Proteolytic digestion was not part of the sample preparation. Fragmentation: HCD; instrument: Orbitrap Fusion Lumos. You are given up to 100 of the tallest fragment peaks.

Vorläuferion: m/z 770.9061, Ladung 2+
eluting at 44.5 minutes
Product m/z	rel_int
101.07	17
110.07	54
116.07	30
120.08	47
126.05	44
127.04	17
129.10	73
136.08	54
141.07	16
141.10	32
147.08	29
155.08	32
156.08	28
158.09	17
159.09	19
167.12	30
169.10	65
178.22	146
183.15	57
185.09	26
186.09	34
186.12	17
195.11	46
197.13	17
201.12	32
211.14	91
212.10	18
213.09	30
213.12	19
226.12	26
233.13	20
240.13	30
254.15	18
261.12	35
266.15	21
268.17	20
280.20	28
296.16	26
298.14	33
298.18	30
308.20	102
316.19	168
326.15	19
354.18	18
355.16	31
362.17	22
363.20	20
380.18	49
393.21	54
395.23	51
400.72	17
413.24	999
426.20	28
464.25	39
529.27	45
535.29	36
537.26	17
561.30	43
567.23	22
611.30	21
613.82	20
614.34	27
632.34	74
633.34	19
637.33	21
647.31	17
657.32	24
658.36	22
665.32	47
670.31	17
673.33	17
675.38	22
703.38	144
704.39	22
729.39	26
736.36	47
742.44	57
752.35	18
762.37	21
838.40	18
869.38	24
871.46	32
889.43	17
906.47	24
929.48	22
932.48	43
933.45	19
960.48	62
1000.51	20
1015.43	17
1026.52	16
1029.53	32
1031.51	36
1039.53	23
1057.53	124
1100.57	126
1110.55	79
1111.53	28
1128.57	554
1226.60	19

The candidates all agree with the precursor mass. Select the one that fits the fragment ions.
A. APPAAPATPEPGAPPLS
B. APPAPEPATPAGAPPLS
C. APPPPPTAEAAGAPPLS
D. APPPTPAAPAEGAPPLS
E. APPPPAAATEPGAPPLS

APPPTPAAPAEGAPPLS (D). Matched fragment ions of the b and y series: 7 for A, 8 for B, 11 for C, 13 for D and 8 for E.

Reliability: 0.99
Fragment annotation:
- y3, 316.19
- y4, 413.24
- b2, 169.10
- b3, 266.15
- b4, 363.20
- b5, 464.25
- b6, 561.30
- b7, 632.34
- b8, 703.38
- b10, 871.46
- b11, 1000.51
- b12, 1057.53
- b13, 1128.57
- y2-H2O, 201.12
- y3-H2O, 298.18
- y4-H2O, 395.23
- b7-H2O, 614.34
- b12-H2O, 1039.53
- b13-H2O, 1110.55
- a2, 141.10
- a8, 675.38
- a13, 1100.57
- int PP-CO, 167.12
- int PL-CO, 183.15
- int PP, 195.11
- int PL, 211.14
- int GAP, 226.12
- int PAA, 240.13
- int PPT, 296.16
- int PAE, 298.14
- int PPL, 308.20
- int PAEG, 355.16
- int PPPT, 393.21
- int PAEGA, 426.20
- int PPTPAA, 535.29
- int PAAPAE, 537.26